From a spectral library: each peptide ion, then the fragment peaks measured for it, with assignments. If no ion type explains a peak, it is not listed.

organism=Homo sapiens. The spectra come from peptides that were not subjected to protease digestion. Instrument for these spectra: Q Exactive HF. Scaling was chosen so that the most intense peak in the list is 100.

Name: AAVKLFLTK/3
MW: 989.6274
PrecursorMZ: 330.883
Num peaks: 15
72.081 47 immonium V
84.081 41 immonium K-NH3
86.097 38 immonium L/I
115.087 55 a2+
120.081 22 immonium F
129.102 100 y1-H2O+
130.086 11 y1-NH3+
143.081 21 b2+
147.112 22 y1+
248.160 21 y2+
361.242 12 y3+
375.248 14 y6++
508.312 13 y4+
621.396 29 y5+
749.489 21 y6+
Match probability: 99%